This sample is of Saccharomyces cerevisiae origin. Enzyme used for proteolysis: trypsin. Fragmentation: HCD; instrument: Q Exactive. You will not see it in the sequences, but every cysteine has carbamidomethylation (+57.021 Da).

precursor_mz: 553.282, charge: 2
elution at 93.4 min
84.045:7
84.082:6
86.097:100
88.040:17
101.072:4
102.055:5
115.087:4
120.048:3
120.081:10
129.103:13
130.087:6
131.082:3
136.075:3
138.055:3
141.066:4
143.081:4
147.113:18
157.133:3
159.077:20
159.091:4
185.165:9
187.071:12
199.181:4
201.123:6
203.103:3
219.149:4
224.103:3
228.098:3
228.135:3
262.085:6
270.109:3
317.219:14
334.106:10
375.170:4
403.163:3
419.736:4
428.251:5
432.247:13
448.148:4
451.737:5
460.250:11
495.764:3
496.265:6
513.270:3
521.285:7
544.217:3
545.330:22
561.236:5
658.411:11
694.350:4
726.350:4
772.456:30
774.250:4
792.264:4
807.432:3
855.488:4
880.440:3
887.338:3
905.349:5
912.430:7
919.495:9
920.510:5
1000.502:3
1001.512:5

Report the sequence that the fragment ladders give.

At charge 2+, a precursor m/z of 553.282 gives a neutral mass of 1104.549 Da.

y ladder (C-terminus first), start = water + proton (19.018):
y1 147.113: +128.095 = K
y3 317.219: +170.106 = possibly A + V, or G + L/I (order not shown)
y4 432.247: +115.028 = D
y5 545.330: +113.083 = L/I
y6 658.411: +113.081 = L/I
y7 772.456: +114.045 = N
y8 919.495: +147.039 = M(+15.99)
The last y ion falls 186.06 short of MH+, which corresponds to possibly W, or A + D, or E + G (order not shown)

With a proton (1.007) as the starting point, the b ladder from the N-terminus reads:
b? 187.071: +186.064 = possibly W, or A + D, or E + G (order not shown)
b? 334.106: +147.035 = M(+15.99)
b? 448.148: +114.042 = N
b? 561.236: +113.088 = L/I

That gives [gap 186.064]M(+15.99)NLLD[gap 170.106]K; these steps do not settle the rest. L is written for L/I.

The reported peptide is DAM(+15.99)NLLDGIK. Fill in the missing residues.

186.064 = DA (calculated 186.064)
170.106 = GI (calculated 170.106)
The peptide's calculated mass is 1104.549 Da.

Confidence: secure
Peaks accounted for: K-NH3 immonium = 84.082, L/I immonium = 86.097, a1 = 88.040, y1-H2O = 129.103, y1-NH3 = 130.087, y1 = 147.113, a2 = 159.077, b2 = 187.071, NL internal = 228.135, M(+15.99)N internal = 262.085, b3-CH4SO = 270.109, y3 = 317.219, b3 = 334.106, M(+15.99)NL internal = 375.170, y8-CH4SO++ = 428.251, y4 = 432.247, b4 = 448.148, y8-NH3++ = 451.737, y8++ = 460.250, y9++ = 495.764, parent-CH4SO++ = 521.285, y5 = 545.330, b5 = 561.236, y6 = 658.411, y7 = 772.456, y8-CH4SO = 855.488, y8 = 919.495